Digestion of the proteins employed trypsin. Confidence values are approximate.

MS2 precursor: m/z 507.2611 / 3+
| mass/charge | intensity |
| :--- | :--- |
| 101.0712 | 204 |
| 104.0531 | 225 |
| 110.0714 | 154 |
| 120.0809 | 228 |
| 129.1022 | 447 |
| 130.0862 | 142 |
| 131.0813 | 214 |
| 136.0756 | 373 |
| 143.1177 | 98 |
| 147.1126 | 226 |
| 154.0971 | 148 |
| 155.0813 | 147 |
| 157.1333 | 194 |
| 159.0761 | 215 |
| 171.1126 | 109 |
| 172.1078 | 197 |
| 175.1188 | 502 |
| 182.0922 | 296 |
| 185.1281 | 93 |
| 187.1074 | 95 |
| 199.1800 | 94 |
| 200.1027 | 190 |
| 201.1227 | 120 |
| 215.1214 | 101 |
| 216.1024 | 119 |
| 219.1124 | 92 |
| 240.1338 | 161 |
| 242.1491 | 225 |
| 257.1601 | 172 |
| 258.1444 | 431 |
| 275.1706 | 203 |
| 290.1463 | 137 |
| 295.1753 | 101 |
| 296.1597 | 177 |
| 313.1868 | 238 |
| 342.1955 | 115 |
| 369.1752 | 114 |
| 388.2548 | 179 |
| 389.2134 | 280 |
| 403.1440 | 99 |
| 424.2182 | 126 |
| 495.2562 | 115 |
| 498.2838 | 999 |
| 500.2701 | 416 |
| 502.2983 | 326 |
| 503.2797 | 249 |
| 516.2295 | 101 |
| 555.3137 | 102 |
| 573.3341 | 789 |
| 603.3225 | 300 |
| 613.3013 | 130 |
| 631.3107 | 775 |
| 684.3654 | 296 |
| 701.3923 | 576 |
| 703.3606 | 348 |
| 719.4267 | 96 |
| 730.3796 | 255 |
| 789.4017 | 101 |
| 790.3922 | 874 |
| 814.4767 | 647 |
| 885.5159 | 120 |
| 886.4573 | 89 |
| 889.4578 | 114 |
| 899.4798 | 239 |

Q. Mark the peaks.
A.
y1 147.1126
y2 275.1706
y3 388.2548
y4 503.2797
y6 703.3606
y7 790.3922
y8 889.4578
b2 258.1444
b4 500.2701
b5 631.3107
b6 730.3796
y1-H2O 129.1022
y1-NH3 130.0862
y2-H2O 257.1601
b2-H2O 240.1338
b3-H2O 369.1752
b5-H2O 613.3013
int. SAED 403.1440
imm(Q) 101.0712
imm(M) 104.0531

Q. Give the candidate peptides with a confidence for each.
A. KEELMVSAEDLQK
Confidence in the match: 99%

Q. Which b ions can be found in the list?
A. b2, b4, b5 and b6.

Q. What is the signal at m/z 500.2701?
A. That's b4 at m/z 500.2701, in other words the first 4 residues (KEEL), charge 1+.